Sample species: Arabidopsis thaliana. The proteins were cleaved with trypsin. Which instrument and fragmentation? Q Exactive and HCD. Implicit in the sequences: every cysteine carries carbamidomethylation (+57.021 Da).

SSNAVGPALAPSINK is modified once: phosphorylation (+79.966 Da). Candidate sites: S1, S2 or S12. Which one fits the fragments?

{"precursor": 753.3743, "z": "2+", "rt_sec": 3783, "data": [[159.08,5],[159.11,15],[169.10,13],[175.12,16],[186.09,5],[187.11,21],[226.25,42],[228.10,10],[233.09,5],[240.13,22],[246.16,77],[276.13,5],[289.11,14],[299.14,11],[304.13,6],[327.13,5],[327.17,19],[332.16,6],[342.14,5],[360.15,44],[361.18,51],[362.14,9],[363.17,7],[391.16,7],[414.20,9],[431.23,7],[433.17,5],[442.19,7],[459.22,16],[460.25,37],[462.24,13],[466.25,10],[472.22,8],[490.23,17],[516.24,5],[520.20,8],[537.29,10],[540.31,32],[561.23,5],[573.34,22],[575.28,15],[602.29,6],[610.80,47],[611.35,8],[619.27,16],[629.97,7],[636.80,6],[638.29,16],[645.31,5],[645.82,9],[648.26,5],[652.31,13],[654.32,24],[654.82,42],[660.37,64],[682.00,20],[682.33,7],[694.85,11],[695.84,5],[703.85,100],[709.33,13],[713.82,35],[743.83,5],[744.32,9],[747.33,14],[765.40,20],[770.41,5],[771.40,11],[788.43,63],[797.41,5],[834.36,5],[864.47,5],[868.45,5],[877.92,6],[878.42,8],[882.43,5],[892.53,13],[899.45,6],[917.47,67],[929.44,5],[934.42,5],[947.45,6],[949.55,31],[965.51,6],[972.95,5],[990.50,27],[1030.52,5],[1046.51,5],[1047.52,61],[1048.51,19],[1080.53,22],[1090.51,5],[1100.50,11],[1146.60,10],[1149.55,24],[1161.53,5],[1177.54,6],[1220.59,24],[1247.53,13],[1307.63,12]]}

The site that agrees with b4 at 360.15, y9 at 990.50 and y10 at 1047.52 is S12 and not S2. The modification must be on S12, not on S1, to fit b4 at 360.15, y9 at 990.50 and y10 at 1047.52. The location is S12: SSNAVGPALAPS(ph)INK.

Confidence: 99%
Marked peaks: 1047.52 (y10); 360.15 (b4); 540.31 (y5-H3PO4); 949.55 (y10-H3PO4); 990.50 (y9); 459.22 (b5); 638.29 (y5); 289.11 (b3); 892.53 (y9-H3PO4); 709.33 (y6); 1146.60 (y11); 611.35 (y6-H3PO4); 431.23 (a5); 442.19 (b5-NH3); 965.51 (b11); 332.16 (a4); 516.24 (b6); 868.45 (b10); 342.14 (b4-H2O); 797.41 (b9)